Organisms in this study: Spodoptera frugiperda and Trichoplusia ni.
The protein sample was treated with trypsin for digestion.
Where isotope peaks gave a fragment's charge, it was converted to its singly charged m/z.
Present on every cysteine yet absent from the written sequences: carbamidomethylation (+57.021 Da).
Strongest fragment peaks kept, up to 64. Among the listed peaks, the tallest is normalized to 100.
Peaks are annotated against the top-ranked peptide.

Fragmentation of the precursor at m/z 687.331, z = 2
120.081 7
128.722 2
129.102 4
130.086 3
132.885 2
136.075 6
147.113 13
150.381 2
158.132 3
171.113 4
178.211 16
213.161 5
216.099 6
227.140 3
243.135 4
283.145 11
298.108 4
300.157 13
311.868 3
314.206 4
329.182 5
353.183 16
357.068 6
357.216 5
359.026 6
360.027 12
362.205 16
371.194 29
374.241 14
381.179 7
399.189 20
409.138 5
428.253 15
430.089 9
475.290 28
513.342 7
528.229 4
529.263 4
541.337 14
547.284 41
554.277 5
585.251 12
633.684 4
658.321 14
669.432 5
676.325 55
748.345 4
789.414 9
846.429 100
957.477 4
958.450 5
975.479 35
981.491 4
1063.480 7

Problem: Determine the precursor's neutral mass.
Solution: 1372.647 Da, which is the difference m/z − 1.00728 multiplied by 2.

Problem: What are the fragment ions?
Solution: 846.429 [y9], 676.325 [y7], 547.284 [y6], 975.479 [y10], 371.194 [a4], 399.189 [b4], 362.205 [y3], 658.321 [y7-H2O], 147.113 [y1], 300.157 [int LEG], 585.251 [b6], 789.414 [y8], 381.179 [b4-H2O], 216.099 [int SQ], 958.450 [y10-NH3], 957.477 [y10-H2O], 129.102 [y1-H2O], 528.229 [b5], 243.135 [int LE], 529.263 [y6-H2O], 171.113 [int GI], 130.086 [y1-NH3]

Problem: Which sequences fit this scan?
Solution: [Gln->pyro-Glu]-QSSLEGIEGGASQK - almost certain, 99%

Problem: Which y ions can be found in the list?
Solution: y1, y3, y6, y7, y8, y9 and y10.